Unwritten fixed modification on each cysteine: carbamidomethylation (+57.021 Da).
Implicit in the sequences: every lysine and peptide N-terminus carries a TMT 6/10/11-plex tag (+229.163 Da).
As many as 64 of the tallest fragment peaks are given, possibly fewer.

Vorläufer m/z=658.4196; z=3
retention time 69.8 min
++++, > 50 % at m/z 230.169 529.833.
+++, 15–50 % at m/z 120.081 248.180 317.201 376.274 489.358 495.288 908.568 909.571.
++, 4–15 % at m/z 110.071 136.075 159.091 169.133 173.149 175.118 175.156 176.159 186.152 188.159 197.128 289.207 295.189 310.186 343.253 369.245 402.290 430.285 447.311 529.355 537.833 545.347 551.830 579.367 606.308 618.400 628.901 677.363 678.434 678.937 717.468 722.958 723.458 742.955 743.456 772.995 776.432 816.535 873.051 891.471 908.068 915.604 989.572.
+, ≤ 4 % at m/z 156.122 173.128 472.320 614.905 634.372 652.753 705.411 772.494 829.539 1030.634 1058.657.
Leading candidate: SLVGKDVVVELK
Probability correct: 0.99
PTMs: only the fixed ones
Theoretical neutral mass: 1972.2541 Da
Precursor error: -8.7 ppm
Intensity explained: 56%
Cleavages seen: 10 of 11
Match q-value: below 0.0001
Precursor neutral mass: 1972.237 Da
Stretches of unproven order: G4-K5
Ions assigned: cleaved tag = 230.169 | a1 = 289.207 | b1 = 317.201 | y1 = 376.274 | a2 = 402.290 | b2 = 430.285 | b5^2+ = 472.320 | y2 = 489.358 | b3 = 529.355 | b6^2+ = 529.833 | b7^2+ = 579.367 | y3 = 618.400 | b8^2+ = 628.901 | precursor-17^3+ = 652.753 | b9^2+ = 678.434 | b9^2+ M+1 = 678.937 | y4 = 717.468 | y9^2+ = 722.958 | y9^2+ M+1 = 723.458 | b10^2+ = 742.955 | b10^2+ M+1 = 743.456 | y10^2+ = 772.494 | y10^2+ M+1 = 772.995 | y5 = 816.535 | y6 = 915.604 | y7 = 1030.634 | b6 = 1058.657

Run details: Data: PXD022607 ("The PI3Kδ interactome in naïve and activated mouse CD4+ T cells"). The analysed material came from Mus musculus. Experimental condition: material: CD4+ T cell blasts; extract: streptavidin affinity purification; mixed: p110δ-AviTag vs control pull-down, unstimulated vs TCR-stimulated. Enzymatic digestion was performed using trypsin. The peptide ions were fragmented by HCD; the mass spectrometer was Q Exactive Plus.